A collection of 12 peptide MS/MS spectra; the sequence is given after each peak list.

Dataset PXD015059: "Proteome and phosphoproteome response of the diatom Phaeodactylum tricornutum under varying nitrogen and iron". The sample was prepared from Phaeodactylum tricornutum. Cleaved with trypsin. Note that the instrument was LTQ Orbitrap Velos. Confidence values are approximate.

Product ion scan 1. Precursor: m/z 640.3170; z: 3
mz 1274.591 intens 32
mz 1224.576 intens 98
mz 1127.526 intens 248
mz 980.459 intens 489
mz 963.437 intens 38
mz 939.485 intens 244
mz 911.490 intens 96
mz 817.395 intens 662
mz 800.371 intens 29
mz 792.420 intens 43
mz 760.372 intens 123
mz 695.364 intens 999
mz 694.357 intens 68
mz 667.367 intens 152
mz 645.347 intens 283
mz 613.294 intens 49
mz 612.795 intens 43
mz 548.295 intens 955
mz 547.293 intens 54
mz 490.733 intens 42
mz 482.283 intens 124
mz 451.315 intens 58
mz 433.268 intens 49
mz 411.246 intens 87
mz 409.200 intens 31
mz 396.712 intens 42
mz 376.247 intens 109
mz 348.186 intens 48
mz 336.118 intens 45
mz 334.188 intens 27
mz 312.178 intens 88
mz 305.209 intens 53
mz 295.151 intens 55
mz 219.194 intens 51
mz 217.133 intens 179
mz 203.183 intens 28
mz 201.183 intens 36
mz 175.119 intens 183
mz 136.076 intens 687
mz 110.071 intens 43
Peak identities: y1+ +R = 175.12; y2+ +H = 312.18; y3+ +V = 411.25; y4+ +A = 482.28; y5+ +Y = 645.35; y6+ +D = 760.37; y7+ +G = 817.40; y7++ = 409.20; y8+ +Y = 980.46; y8++ = 490.73; y9+ +F = 1127.53; y10+ +P = 1224.58; y10++ = 612.80; b1+ +[iTRAQ8plex]-A = 376.25; b2+ +G = 433.27; b3+ +D = 548.30; b4+ +F = 695.36; b5+ +P = 792.42; b6+ +F = 939.49; b9+ +YGD = 1274.59; y2-NH3+ = 295.15; y7-NH3+ = 800.37; y8-NH3+ = 963.44; a4+ = 667.37; a6+ = 911.49; internal YGD = 336.12; H immonium = 110.07; Y immonium = 136.08; y10++ isotope = 613.29
Putative peptide: [iTRAQ8plex]-AGDFPFYGDYAVHR (prob. 99%)
Monoisotopic mass: 1917.9317 Da

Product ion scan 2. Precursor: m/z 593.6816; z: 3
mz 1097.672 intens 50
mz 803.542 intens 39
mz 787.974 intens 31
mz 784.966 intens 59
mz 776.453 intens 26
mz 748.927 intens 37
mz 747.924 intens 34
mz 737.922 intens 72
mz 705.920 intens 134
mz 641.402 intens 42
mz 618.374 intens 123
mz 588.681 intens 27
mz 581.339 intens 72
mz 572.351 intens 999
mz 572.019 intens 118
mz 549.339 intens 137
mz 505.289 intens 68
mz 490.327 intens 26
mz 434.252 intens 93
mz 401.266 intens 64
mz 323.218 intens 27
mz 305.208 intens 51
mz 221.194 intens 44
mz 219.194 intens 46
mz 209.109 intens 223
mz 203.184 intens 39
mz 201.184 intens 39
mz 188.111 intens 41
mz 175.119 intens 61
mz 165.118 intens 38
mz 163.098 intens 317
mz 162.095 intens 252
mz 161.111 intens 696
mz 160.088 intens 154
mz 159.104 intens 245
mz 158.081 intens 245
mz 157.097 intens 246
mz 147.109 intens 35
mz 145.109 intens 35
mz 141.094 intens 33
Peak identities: y1+ +R = 175.12; y4+ +PVK[iTRAQ8plex] = 803.54; y7++ +PNM[Oxidation] = 581.34; b1+ +[iTRAQ8plex]-E = 434.25; b2+ +A = 505.29; b3+ +L = 618.37; y7-CH4SO+ = 1097.67; y7-CH4SO++ = 549.34; precursor-CH4SO+++ = 572.35
Putative peptide: [iTRAQ8plex]-EALPNM[Oxidation]PVK[iTRAQ8plex]R (prob. 90%)
Monoisotopic mass: 1778.0334 Da

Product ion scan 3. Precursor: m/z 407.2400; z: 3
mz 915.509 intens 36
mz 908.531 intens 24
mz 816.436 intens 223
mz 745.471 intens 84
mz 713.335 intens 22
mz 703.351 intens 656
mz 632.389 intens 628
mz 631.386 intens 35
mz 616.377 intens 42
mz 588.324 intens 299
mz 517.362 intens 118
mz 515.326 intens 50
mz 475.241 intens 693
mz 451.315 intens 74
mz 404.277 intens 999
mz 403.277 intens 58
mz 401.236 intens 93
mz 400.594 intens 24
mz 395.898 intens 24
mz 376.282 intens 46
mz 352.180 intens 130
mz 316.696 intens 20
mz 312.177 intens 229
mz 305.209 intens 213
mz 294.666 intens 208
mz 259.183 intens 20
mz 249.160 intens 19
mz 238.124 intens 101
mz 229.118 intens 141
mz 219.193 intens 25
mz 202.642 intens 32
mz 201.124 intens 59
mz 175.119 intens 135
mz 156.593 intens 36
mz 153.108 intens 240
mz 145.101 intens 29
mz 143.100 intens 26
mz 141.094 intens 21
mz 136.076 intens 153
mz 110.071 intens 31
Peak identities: y1+ +R = 175.12; y2+ +H = 312.18; y2++ = 156.59; y3+ +Y = 475.24; y3++ = 238.12; y4+ +I = 588.32; y4++ = 294.67; y5+ +D = 703.35; y5++ = 352.18; y6+ +L = 816.44; b1+ +[iTRAQ8plex]-V = 404.28; b2+ +L = 517.36; b3+ +D = 632.39; b4+ +I = 745.47; b5+ +Y = 908.53; a1+ = 376.28; precursor-H2O+++ = 401.24; internal LD-CO = 201.12; internal LD = 229.12; H immonium = 110.07; Y immonium = 136.08
Putative peptide: [iTRAQ8plex]-VLDIYHR (prob. 99%)
Monoisotopic mass: 1218.7028 Da

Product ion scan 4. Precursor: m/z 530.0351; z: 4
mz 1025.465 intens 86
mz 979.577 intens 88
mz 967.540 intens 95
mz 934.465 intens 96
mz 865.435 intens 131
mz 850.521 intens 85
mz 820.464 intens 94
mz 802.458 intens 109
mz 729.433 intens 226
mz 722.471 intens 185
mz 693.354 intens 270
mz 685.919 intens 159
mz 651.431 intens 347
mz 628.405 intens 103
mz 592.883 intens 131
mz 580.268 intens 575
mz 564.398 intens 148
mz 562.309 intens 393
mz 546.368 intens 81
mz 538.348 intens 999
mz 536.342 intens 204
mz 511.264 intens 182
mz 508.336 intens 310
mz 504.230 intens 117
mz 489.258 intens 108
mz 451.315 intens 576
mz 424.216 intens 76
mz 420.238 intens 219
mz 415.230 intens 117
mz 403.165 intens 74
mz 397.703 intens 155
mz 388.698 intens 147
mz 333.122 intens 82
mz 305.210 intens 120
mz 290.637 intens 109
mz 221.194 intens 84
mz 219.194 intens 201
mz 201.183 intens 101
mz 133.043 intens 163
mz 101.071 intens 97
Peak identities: y1+ +K[iTRAQ8plex] = 451.32; y2+ +S = 538.35; y3+ +L = 651.43; y4+ +A = 722.47; y5+ +Q = 850.52; y6+ +E = 979.58; b1+ +[iTRAQ8plex]-D = 420.24; b2+ +C[Carbamidomethyl] = 580.27; b3+ +L = 693.35; b5+ +TA = 865.44; b6+ +C[Carbamidomethyl] = 1025.47; internal TAC[Carbamidomethyl] = 333.12; internal C[Carbamidomethyl]LE = 403.17; Q immonium = 101.07; C(cam) immonium = 133.04; cleaved tag = 305.21
Putative peptide: [iTRAQ8plex]-DC[Carbamidomethyl]LTAC[Carbamidomethyl]LEQALSK[iTRAQ8plex] (prob. 99%)
Monoisotopic mass: 2116.1118 Da

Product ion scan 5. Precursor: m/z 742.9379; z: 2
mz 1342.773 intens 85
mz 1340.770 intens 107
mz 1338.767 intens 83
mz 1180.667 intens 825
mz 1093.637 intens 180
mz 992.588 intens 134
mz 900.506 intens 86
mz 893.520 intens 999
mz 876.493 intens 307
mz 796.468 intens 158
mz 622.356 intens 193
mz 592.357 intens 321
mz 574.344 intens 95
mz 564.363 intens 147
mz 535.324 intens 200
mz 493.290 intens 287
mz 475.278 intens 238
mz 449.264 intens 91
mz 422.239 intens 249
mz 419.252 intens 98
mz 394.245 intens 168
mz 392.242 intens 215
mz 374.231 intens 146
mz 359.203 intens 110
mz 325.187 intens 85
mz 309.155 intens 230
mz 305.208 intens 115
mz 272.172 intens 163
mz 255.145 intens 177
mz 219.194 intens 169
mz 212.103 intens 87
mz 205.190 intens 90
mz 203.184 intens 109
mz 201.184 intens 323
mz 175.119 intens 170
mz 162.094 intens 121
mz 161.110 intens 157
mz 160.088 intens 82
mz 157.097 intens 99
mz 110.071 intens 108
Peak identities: y1+ +R = 175.12; y2+ +P = 272.17; y3+ +S = 359.20; y7+ = 796.47; y8+ +P = 893.52; y9+ +V = 992.59; y10+ +T = 1093.64; b1+ +[iTRAQ8plex]-S = 392.24; b2+ +T = 493.29; b3+ +V = 592.36; b6+ +PPN = 900.51; y2-NH3+ = 255.15; y8-NH3+ = 876.49; b2-H2O+ = 475.28; b3-H2O+ = 574.34; a3+ = 564.36; internal PN = 212.10; internal PPN = 309.16; internal PNI = 325.19; internal PPNI = 422.24; internal PPNIL = 535.32; internal PPNILS = 622.36
Putative peptide: [iTRAQ8plex]-STVPPNILSPR (prob. 99%)
Monoisotopic mass: 1483.8665 Da

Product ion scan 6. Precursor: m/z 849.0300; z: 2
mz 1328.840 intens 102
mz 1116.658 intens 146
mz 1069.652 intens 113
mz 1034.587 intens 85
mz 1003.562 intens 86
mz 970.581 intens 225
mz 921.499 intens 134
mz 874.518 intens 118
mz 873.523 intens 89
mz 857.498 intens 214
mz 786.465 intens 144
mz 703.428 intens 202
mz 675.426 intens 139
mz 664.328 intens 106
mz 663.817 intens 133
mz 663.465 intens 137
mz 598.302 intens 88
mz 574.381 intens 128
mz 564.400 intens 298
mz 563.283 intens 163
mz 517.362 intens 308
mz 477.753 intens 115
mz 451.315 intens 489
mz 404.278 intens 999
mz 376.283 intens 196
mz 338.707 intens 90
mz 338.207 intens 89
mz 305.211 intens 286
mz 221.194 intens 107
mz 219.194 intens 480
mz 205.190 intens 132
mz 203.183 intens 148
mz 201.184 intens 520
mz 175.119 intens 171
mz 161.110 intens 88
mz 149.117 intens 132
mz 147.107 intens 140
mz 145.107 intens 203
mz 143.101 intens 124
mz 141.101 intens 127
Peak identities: y1+ +K[iTRAQ8plex] = 451.32; y2+ +I = 564.40; y3+ +V = 663.47; b1+ +[iTRAQ8plex]-V = 404.28; b2+ +L = 517.36; b3+ +G = 574.38; b4+ +E = 703.43; b6+ +M[Oxidation]A = 921.50; b7+ +L = 1034.59; b5-CH4SO+ = 786.47; b6-CH4SO+ = 857.50; b7-CH4SO+ = 970.58; b8-CH4SO+ = 1069.65; a1+ = 376.28; a4+ = 675.43; cleaved tag = 305.21
Putative peptide: [iTRAQ8plex]-VLGEM[Oxidation]ALVIK[iTRAQ8plex] (prob. 99%)
Monoisotopic mass: 1696.0418 Da

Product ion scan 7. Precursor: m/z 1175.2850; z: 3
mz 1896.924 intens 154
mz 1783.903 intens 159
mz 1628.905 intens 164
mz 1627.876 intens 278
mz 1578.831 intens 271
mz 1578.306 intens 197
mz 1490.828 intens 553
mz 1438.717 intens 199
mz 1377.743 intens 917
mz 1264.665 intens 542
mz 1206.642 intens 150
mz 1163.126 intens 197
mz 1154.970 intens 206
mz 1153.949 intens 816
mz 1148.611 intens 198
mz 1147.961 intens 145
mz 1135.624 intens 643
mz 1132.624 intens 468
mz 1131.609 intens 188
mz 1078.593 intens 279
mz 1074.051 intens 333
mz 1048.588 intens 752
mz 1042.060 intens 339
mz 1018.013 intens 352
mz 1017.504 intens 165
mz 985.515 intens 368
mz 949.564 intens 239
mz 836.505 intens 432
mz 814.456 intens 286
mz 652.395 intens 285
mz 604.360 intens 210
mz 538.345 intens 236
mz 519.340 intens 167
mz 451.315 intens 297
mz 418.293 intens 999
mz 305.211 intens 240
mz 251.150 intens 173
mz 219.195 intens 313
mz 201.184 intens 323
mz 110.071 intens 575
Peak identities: y1+ +K[iTRAQ8plex] = 451.32; y2+ +S = 538.35; y3+ +N = 652.40; y5+ +AL = 836.51; y7+ +PD = 1048.59; y8+ +S = 1135.62; y9+ +E = 1264.67; y10+ +L = 1377.74; y11+ +L = 1490.83; y12+ +H = 1627.88; y12++ = 814.46; b1+ +[iTRAQ8plex]-I = 418.29; b2+ +T = 519.34; b6+ = 949.56; b7+ +E = 1078.59; b14+ = 1896.92; b15++ +H = 1017.50; b16++ +L = 1074.05; precursor-CH4SO+++ = 1153.95; internal LH = 251.15; H immonium = 110.07; cleaved tag = 305.21; b15++ isotope = 1018.01
Putative peptide: [iTRAQ8plex]-ITGM[Oxidation]LLEM[Oxidation]DNSELLHLLESPDALNSK[iTRAQ8plex] (prob. 99%)
Monoisotopic mass: 3522.8411 Da

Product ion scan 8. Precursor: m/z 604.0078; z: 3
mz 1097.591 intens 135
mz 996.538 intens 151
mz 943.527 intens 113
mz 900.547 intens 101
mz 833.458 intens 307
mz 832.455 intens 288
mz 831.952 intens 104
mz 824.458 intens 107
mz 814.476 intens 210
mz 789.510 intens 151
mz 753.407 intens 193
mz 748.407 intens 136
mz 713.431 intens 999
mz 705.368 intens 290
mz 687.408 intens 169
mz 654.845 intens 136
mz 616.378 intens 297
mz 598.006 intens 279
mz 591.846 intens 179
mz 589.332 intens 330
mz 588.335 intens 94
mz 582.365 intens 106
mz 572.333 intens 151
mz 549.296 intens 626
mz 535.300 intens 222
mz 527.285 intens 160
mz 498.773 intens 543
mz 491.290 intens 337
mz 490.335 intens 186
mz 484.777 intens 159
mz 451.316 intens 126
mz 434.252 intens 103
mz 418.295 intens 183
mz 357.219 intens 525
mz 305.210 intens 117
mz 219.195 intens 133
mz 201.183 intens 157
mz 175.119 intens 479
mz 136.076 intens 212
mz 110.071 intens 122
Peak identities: y1+ +R = 175.12; y6+ = 616.38; y7+ +P = 713.43; y7++ = 357.22; y8+ +T = 814.48; y9+ +E = 943.53; b5++ = 434.25; b6+ +E = 996.54; b6++ = 498.77; b7+ +T = 1097.59; b7++ = 549.30; b10++ +PGG = 654.85; b11++ +T = 705.37; b3-NH3+ = 588.34; b4-NH3+ = 687.41; b12-NH3++ = 753.41; precursor-H2O+++ = 598.01; Y immonium = 136.08; cleaved tag = 305.21
Putative peptide: [iTRAQ8plex]-SRGVYETPGGTLLR (prob. 99%)
Monoisotopic mass: 1809.0052 Da

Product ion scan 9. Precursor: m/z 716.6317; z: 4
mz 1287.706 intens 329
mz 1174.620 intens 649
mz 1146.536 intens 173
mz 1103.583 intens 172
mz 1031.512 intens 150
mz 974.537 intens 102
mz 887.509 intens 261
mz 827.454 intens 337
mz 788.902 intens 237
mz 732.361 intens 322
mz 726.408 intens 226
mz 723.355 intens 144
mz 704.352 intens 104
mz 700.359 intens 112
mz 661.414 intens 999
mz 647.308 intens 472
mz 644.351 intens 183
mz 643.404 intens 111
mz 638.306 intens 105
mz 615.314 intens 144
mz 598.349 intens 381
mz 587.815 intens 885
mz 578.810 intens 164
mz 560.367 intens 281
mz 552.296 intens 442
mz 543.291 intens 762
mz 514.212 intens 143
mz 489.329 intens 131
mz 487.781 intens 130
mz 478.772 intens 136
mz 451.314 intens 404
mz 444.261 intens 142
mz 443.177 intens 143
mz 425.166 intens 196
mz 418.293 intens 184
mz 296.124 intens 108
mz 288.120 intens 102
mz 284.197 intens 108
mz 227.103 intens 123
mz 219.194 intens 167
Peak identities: y1+ +K[iTRAQ8plex] = 451.31; y2+ +M[Oxidation] = 598.35; y3+ +Q = 726.41; y4+ +T = 827.45; y6+ +GM[Oxidation] = 1031.51; y7+ +D = 1146.54; y8++ +F = 647.31; y10++ +GI = 732.36; y11++ +I = 788.90; b1+ +[iTRAQ8plex]-L = 418.29; b2+ +A = 489.33; b3+ +A = 560.37; b4+ +T = 661.41; b6+ +PE = 887.51; b7+ +S = 974.54; b8+ +E = 1103.58; b9+ +A = 1174.62; b10+ +L = 1287.71; y8-H2O++ = 638.31; y10-CH4SO++ = 700.36; y10-H2O++ = 723.36; b4-H2O+ = 643.40; internal PE = 227.10; internal LIG = 284.20; internal PESE = 443.18; internal PESEA = 514.21
Putative peptide: [iTRAQ8plex]-LAATPESEALIGIFDGM[Oxidation]TQM[Oxidation]K[iTRAQ8plex] (prob. 99%)
Monoisotopic mass: 2862.4968 Da

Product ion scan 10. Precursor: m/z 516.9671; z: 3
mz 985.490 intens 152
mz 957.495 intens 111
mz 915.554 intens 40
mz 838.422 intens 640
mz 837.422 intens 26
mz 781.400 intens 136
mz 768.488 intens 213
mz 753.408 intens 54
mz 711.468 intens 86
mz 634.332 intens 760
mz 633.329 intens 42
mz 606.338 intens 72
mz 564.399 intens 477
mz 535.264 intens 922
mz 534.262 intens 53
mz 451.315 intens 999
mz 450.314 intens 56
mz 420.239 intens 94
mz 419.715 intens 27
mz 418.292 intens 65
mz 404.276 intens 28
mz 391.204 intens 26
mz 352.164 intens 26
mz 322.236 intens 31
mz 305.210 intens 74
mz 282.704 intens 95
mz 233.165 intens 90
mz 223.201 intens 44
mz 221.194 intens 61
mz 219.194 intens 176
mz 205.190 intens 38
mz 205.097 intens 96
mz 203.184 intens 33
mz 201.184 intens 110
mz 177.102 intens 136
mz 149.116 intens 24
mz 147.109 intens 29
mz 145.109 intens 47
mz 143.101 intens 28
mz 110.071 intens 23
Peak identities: y1+ +K[iTRAQ8plex] = 451.32; y2+ +L = 564.40; y2++ = 282.70; y3+ +F = 711.47; y4+ +G = 768.49; y5+ +F = 915.55; b1+ +[iTRAQ8plex]-D = 420.24; b2+ +D = 535.26; b3+ +V = 634.33; b4+ +F = 781.40; b5+ +G = 838.42; b6+ +F = 985.49; a3+ = 606.34; a4+ = 753.41; a6+ = 957.50; internal FG-CO = 177.10; internal FG = 205.10; internal FGF = 352.16; cleaved tag = 305.21
Putative peptide: [iTRAQ8plex]-DDVFGFLK[iTRAQ8plex] (prob. 99%)
Monoisotopic mass: 1547.8809 Da

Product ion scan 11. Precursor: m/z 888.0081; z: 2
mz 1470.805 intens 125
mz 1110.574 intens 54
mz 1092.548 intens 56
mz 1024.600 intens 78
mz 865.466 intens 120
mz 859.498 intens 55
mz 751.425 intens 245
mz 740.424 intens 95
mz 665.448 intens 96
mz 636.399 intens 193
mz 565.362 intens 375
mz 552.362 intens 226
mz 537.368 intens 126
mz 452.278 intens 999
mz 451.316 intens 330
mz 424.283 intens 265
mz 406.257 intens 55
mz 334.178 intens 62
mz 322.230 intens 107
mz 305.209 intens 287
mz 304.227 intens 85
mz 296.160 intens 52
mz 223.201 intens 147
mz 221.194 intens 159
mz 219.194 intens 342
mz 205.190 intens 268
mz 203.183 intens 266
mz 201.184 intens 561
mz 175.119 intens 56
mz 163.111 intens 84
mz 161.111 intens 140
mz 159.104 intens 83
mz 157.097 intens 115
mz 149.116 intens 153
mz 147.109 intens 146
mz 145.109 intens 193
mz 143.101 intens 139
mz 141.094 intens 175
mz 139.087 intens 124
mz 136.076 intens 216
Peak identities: y1+ +K[iTRAQ8plex] = 451.32; y2+ +T = 552.36; y3+ +L = 665.45; b1+ +[iTRAQ8plex]-F = 452.28; b2+ +L = 565.36; b3+ +A = 636.40; b4+ +D = 751.43; b5+ +N = 865.47; b8+ +SGT = 1110.57; b8-H2O+ = 1092.55; a1+ = 424.28; a2+ = 537.37; cleaved tag = 305.21
Putative peptide: [iTRAQ8plex]-FLADNSGTLTK[iTRAQ8plex] (prob. 99%)
Monoisotopic mass: 1774.0086 Da

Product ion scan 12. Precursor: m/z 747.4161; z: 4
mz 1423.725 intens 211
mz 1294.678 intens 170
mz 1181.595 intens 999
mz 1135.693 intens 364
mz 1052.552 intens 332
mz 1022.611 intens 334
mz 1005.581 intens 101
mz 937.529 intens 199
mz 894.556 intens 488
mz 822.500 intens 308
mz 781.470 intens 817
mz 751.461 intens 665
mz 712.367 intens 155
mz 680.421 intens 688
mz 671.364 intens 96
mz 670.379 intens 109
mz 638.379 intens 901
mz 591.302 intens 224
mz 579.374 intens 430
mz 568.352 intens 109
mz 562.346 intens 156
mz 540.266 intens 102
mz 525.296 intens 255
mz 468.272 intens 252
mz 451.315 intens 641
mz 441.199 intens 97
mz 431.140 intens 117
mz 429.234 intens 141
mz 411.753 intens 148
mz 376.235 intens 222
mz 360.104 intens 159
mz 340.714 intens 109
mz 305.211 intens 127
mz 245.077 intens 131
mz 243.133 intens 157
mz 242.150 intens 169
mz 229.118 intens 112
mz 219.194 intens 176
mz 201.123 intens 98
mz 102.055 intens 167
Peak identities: y1+ +K[iTRAQ8plex] = 451.32; y2+ +Q = 579.37; y3+ +T = 680.42; y3++ = 340.71; y4+ +T = 781.47; y5+ +L = 894.56; y6+ +Q = 1022.61; y7+ +L = 1135.69; y7++ = 568.35; b1+ +[iTRAQ8plex]-Y = 468.27; b2+ +G = 525.30; b3+ +L = 638.38; b4+ +L = 751.46; b5+ +A = 822.50; b6+ +D = 937.53; b7+ +D = 1052.55; b8+ +E = 1181.60; b9+ +L = 1294.68; b10+ +E = 1423.73; y2-NH3+ = 562.35; y6-NH3+ = 1005.58; internal TV = 201.12; internal LD = 229.12; internal LQ = 242.15; internal EL = 243.13; internal DE = 245.08; internal DDE = 360.10; internal LDTV = 429.23; internal ADDE = 431.14; E immonium = 102.06; cleaved tag = 305.21
Putative peptide: [iTRAQ8plex]-YGLLADDELELDTVLQLTTQK[iTRAQ8plex] (prob. 99%)
Monoisotopic mass: 2985.6372 Da